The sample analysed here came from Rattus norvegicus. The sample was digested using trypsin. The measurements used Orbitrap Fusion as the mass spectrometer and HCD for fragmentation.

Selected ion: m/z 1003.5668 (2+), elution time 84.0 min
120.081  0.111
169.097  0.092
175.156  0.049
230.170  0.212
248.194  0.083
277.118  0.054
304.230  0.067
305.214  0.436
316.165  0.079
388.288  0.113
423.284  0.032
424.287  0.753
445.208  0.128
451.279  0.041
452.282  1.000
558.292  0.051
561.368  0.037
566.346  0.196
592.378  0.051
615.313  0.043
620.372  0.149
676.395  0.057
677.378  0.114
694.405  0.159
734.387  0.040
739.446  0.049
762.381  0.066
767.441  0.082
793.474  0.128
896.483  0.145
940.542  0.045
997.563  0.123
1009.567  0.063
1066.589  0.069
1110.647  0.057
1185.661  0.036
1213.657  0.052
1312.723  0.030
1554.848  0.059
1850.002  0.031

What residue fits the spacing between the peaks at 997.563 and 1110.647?
Gap 113.084: leucine or isoleucine (L/I), residue mass 113.084.

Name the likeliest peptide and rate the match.
[+304.2071]-FPAFELGFVQK[+304.2071]D - 99%

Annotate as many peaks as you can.
y2 566.346
y3 694.405
y4 793.474
y5 940.542
y6 997.563
y7 1110.647
y11 1554.848
b1 452.282
b3 620.372
b4 767.441
b5 896.483
b6 1009.567
b7 1066.589
b8 1213.657
b9 1312.723
y3-H2O 676.395
y3-NH3 677.378
a1 424.287
a3 592.378
a4 739.446
a8 1185.661
int. PA 169.097
int. FE 277.118
int. PAF 316.165
int. PAFE 445.208
int. PAFEL 558.292
int. QK[+304.2071] 561.368
int. PAFELG 615.313
Imm-F 120.081
whole tag 305.214